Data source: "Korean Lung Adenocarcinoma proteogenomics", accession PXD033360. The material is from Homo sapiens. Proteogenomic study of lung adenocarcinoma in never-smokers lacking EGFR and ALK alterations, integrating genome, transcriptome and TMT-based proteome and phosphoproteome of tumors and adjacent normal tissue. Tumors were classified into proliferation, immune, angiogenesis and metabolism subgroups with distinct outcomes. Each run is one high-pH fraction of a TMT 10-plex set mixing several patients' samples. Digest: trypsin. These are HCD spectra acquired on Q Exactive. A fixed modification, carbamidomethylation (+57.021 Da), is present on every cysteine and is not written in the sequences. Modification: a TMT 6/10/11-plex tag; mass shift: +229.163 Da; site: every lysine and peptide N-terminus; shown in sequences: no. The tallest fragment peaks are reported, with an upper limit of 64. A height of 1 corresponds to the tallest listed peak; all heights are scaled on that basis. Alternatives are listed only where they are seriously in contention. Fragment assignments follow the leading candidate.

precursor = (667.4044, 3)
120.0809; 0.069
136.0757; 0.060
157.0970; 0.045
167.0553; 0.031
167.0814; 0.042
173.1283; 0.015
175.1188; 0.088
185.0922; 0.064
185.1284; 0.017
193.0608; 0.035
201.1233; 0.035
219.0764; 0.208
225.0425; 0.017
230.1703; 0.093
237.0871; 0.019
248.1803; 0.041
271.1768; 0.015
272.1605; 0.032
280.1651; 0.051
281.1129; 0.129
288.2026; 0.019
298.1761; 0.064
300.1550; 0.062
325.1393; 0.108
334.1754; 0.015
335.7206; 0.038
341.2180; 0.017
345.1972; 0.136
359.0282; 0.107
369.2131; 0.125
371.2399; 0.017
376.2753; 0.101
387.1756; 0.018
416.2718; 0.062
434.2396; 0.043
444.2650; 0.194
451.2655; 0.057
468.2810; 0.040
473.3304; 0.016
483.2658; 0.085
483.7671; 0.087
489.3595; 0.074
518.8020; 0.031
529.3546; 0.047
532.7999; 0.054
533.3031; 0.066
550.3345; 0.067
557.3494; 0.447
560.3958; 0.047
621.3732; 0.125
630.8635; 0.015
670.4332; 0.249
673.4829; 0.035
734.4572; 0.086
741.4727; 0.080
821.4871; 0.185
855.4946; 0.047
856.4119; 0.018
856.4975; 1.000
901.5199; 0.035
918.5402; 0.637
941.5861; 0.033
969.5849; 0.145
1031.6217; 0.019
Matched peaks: 136.08 = immonium Y | 157.10 = int. PS-CO | 167.08 = int. PS-H2O | 173.13 = int. SL-CO | 175.12 = y1 | 185.09 = int. PS | 185.13 = int. LA | 201.12 = int. SL | 230.17 = intact tag | 271.18 = y2-NH3 | 272.16 = int. SLA | 280.17 = int. LPS-H2O | 288.20 = y2 | 298.18 = int. LPS | 300.16 = int. LAD | 334.18 = int. AVY | 345.20 = b1 | 369.21 = int. PSLA | 416.27 = a2 | 434.24 = y3-NH3 | 444.27 = b2 | 451.27 = y3 | 468.28 = int. PSLAV | 529.35 = a3 | 533.30 = y4-NH3 | 550.33 = y4 | 557.35 = b3 | 621.37 = y5 | 670.43 = b4 | 734.46 = y6 | 741.47 = b5 | 821.49 = y7 | 856.50 = b6 | 901.52 = y8-NH3 | 918.54 = y8 | 941.59 = a7 | 969.58 = b7 | 1031.62 = y9
Ranked matches:
  DVILADLLPSLAVYLR (prob. 99%)
Elemental formula: C91[13C]4H159N20[15N]O25
Theoretical neutral mass: 1999.1921 Da
Mass error: -0.3 ppm
Share of listed intensity explained: 76%
Source protein: Dehydrogenase/reductase SDR family member 7B (DHRS7B, Q6IAN0)
Observed mass: 1999.191 Da